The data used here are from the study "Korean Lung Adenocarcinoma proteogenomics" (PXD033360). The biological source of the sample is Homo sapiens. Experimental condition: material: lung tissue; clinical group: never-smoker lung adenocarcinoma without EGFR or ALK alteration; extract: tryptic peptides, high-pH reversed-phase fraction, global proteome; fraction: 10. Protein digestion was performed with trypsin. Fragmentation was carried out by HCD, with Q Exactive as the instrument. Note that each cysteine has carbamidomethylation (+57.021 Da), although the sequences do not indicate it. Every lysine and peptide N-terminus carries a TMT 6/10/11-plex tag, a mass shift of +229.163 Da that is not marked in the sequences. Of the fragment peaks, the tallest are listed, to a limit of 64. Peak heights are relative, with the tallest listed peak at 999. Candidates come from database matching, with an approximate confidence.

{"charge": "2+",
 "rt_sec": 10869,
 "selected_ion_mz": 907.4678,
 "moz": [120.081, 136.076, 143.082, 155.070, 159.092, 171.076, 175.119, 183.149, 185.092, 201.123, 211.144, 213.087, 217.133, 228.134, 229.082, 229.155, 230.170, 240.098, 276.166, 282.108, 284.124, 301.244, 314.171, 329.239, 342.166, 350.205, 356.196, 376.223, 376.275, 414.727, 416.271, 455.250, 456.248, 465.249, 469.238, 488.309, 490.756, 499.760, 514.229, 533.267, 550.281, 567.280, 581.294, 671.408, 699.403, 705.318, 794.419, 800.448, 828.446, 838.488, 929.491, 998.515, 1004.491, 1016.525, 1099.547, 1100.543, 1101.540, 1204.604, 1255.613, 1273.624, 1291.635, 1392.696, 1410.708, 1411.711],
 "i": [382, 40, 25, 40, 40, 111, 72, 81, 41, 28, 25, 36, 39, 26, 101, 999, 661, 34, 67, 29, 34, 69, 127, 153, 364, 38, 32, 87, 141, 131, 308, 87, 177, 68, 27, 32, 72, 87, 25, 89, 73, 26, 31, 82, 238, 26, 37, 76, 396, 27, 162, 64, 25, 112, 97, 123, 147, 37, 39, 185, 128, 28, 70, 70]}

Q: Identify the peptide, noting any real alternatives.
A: {"VSPWETSTSSFFPI": 0.99}

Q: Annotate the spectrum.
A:
  229.16 y2
  230.17 cleaved tag
  828.45 b5
  120.08 imm F
  416.27 b2
  699.40 b4
  1273.62 b10-18
  929.49 b6
  329.24 b1
  1291.64 b10
  1016.53 b7
  376.22 y3
  671.41 a4
  800.45 a5
  301.24 a1
  998.52 b7-18
  185.09 internal SP
  159.09 imm W
  1204.60 b9
  211.14 y2-18
  514.23 internal PWET

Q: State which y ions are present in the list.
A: y2 and y3.

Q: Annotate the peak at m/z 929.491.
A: The ion b6 gives the peak at m/z 929.491; it corresponds to the first 6 residues (VSPWET), charge 1+.